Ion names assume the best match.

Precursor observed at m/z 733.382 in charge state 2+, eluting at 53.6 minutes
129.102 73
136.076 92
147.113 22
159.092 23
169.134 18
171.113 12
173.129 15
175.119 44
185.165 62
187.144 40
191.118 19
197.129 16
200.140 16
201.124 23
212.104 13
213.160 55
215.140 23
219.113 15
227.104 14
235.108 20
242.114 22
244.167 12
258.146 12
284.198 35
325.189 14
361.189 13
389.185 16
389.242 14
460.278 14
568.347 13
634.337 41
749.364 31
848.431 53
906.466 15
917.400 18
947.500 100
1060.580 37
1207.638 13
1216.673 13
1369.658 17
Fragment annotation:
m/z 136.076: imm(Y)
m/z 185.165: a2
m/z 213.160: b2
m/z 284.198: b3
m/z 389.242: y3
m/z 460.278: y4
Leading candidate: VLAAYMEEVAKIQ[+0.9840] (0.35)
Neutral mass: 1464.749 Da

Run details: The sample: organism: Pseudodiploria strigosa; material: coral nubbin (tissue with skeleton). Digest: trypsin. Spectra from Orbitrap Fusion Lumos.